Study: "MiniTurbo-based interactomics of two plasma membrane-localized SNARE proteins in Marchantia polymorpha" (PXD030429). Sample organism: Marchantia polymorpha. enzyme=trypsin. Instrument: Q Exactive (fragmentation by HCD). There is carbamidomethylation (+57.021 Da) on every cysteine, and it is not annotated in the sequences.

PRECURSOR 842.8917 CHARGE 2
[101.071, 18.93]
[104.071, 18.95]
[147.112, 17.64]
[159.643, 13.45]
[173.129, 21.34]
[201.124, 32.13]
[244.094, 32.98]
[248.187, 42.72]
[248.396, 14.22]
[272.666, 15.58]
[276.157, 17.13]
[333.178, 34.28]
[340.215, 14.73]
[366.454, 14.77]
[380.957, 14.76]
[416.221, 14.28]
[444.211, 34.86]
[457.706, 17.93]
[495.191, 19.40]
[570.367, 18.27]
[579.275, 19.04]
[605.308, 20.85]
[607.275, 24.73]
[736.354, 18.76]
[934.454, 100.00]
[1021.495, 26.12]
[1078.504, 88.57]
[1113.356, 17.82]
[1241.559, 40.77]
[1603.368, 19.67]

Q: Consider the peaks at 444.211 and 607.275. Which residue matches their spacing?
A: The separation is 163.064, consistent with tyrosine (Y) at residue mass 163.063.

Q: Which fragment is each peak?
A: 147.112 y(1) +K, 276.157 y(2) +E, 605.308 y(5) +TDI, 736.354 y(6) +M, 934.454 y(8) +PT, 1021.495 y(9) +S, 1078.504 y(10) +G, 1241.559 y(11) +Y, 201.124 b(2) +LS, 444.211 b(4) +DQ, 607.275 b(5) +Y, 173.129 a(2), 579.275 a(5), 244.094 int DQ, 101.071 Imm-Q

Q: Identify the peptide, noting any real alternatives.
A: LSDQYGSPTMTDIEK
Assignment confidence: 99%
Runners-up: none in contention

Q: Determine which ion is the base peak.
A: At m/z 934.454 the ion is y(8), which denotes the last 8 residues (PTMTDIEK), charge 1+.

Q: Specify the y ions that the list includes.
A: y1, y2, y5, y6, y8, y9, y10 and y11.

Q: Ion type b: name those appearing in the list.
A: b2, b4 and b5.